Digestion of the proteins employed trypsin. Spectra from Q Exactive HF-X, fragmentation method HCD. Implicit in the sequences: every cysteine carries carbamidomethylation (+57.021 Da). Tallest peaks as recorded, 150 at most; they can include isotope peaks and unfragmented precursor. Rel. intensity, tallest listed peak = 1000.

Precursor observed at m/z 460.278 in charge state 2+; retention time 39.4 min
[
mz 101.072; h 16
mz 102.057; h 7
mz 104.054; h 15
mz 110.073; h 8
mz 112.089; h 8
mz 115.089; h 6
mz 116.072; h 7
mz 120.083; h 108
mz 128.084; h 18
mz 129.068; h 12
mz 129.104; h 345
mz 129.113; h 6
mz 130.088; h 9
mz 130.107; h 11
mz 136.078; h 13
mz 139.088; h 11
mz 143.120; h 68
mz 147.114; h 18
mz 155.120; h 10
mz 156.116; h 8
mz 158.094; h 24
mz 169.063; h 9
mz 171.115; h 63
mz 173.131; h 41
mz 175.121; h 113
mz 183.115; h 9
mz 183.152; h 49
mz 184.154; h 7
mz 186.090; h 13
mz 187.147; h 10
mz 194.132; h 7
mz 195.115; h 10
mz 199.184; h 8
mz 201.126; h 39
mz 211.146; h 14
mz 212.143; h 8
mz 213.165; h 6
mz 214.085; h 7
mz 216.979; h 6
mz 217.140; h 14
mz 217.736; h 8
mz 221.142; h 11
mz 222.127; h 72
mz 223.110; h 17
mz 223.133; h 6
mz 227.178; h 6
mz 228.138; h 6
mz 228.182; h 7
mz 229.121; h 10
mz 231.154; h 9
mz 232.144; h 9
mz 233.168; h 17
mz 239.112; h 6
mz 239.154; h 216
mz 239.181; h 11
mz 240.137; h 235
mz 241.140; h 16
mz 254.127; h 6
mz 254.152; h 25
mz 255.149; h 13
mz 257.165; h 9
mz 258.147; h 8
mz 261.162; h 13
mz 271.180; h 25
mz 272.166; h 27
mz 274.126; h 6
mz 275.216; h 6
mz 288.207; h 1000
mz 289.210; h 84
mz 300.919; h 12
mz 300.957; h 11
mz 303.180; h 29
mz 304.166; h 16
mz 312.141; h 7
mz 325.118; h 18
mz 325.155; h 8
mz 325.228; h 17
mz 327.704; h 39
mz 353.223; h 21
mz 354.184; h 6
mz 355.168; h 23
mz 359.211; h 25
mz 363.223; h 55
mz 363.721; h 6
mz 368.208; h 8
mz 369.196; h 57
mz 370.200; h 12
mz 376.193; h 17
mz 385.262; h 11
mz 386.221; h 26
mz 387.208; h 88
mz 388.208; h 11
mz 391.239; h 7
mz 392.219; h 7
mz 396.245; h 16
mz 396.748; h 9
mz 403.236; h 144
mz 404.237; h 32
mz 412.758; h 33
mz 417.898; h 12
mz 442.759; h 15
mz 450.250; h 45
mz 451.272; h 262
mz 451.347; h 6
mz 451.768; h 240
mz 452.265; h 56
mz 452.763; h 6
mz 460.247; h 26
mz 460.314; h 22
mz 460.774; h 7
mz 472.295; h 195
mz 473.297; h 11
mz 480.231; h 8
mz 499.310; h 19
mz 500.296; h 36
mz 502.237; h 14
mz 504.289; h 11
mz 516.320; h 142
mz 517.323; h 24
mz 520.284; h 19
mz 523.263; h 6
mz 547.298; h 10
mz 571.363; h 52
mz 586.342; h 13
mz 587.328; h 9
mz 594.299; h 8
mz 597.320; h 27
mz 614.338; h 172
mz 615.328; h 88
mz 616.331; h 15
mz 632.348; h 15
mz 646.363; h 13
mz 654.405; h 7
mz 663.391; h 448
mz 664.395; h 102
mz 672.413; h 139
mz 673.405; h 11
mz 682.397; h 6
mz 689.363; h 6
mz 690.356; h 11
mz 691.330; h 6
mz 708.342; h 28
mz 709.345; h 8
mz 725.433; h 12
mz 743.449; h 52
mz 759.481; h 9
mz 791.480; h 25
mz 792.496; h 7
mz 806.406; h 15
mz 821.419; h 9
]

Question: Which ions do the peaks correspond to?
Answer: 101.072 [a1], 112.089 [Imm-R-NH3], 120.083 [Imm-F], 158.094 [y1-NH3], 175.121 [y1], 201.126 [LD-CO internal], 229.121 [LD internal], 233.168 [FL-CO internal], 239.154 [b2-H2O], 240.137 [b2-NH3], 241.140 [b2-NH3 isotope], 257.165 [b2], 261.162 [FL internal], 271.180 [y2-NH3], 288.207 [y2], 289.210 [y2 isotope], 376.193 [FLD internal], 386.221 [b3-H2O], 387.208 [b3-NH3], 388.208 [b3-NH3 isotope], 396.245 [y6++], 396.748 [y6++ isotope], 403.236 [y3], 404.237 [y3 isotope], 451.272 [parent-H2O++], 451.768 [parent-NH3++], 452.265 [parent-NH3++ isotope], 452.763 [parent-NH3++ 2nd isotope], 499.310 [b4-H2O], 500.296 [b4-NH3], 504.289 [KFLD internal], 516.320 [y4], 517.323 [y4 isotope], 614.338 [b5-H2O], 615.328 [b5-NH3], 616.331 [b5-NH3 isotope], 632.348 [b5], 646.363 [y5-NH3], 663.391 [y5], 664.395 [y5 isotope], 791.480 [y6]

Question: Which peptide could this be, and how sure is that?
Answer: QKFLDIR (prob. 0.99)

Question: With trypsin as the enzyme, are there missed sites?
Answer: Yes; the enzyme missed 1, after K2.